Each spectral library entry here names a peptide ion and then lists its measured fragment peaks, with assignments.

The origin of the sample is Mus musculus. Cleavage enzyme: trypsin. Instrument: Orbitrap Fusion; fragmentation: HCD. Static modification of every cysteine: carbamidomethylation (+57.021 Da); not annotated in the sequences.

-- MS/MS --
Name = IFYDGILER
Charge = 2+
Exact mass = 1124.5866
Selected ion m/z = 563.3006
mass/charge	intensity (%)	Ion
587.352	100	y5
865.440	99	y7
233.165	92	a2
120.080	89	Imm-F
702.379	44	y6
175.118	40	y1
1012.510	34	y8
136.075	34	Imm-Y
261.160	20	b2
129.102	13
283.145	12
173.437	12
400.220	11	y3-NH3
417.248	11	y3
243.136	7	internal LE
336.122	7
426.247	7
302.153	6
599.334	6
286.141	6	internal DGI
530.767	6
147.112	6
304.161	6	y2
848.435	5
143.118	5	internal GI-CO
287.134	5	y2-NH3
177.102	5
158.092	5	y1-NH3
110.071	5
173.472	5
449.195	5
130.085	4
279.096	4	internal YD
178.086	4
120.100	4
598.335	4
794.423	4
685.353	4	y6-NH3
183.149	4
272.171	4
531.284	4
1014.500	4
530.329	4	y4
171.114	4	internal GI
169.134	3
211.143	3
410.725	3
381.204	3
215.139	3	internal LE-CO
768.422	3
204.134	3
500.740	3
197.129	3
399.222	3	internal DGIL
847.430	3	y7-H2O
589.345	3
269.121	3
187.109	3
233.087	3
501.232	3
521.742	3
497.278	3
296.194	3
380.704	3
421.202	3
409.220	3
684.358	3
513.302	3	y4-NH3
201.121	3
246.155	2
865.757	2
174.055	2
258.148	2
403.206	2
183.113	2
470.275	2
251.107	2
422.161	2
231.079	2
382.214	2
112.087	2	Imm-R-NH3
238.155	2
510.251	2
198.128	2
233.210	2
185.128	2
324.231	2
221.133	2
398.044	2
207.113	2
401.719	2
157.135	2
254.149	2
329.201	2
167.080	2
115.086	1
141.066	1
129.087	1
116.070	1
Match probability: 99%

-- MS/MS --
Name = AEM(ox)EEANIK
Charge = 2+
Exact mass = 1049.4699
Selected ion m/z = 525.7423
mass/charge	intensity (%)	Ion
129.102	100	y1-H2O
147.112	81	y1
784.353	58
338.183	54
155.118	52
517.764	51
175.119	48
130.086	44	y1-NH3
173.092	36	a2
260.198	35	y2
713.336	32
136.075	30
110.071	29
598.307	27
703.361	24	y6
218.150	23
127.122	23
201.087	22	b2
897.438	22
826.419	22
445.277	20	y4
635.312	20
786.390	20
536.253	19
497.261	18
354.142	18
700.331	17
110.096	15
393.706	14
195.079	14
155.082	13
493.273	13
102.054	13	Imm-E
574.325	13	y5
248.071	13
440.229	12
704.356	12
173.128	12
850.401	12	y7
746.338	11
793.322	11
509.260	11
667.330	11
133.043	11
763.376	11
376.224	10
685.348	10	y6-H2O
834.392	10
732.321	10
268.201	10
697.321	9
373.177	9
669.323	9
453.200	9
600.257	9
259.073	9
173.463	9
201.124	9
239.111	9
817.380	9
745.369	9
444.175	9
699.315	9
461.725	8
816.389	8
352.192	8
173.428	8
223.181	8
539.246	8
659.311	8
751.327	8
386.692	8
827.410	8
277.084	8
513.300	8
296.108	7
657.332	7
369.201	7
402.226	7
197.165	7
799.366	7
835.412	7
336.126	7
496.280	7
504.757	7
715.323	7
472.210	7
493.755	7
477.284	7
262.142	7
409.143	7
634.316	7
610.282	6
906.399	6
374.238	6	y3
728.328	6
425.219	6
508.745	6
357.205	6
200.140	6
Match probability: 99%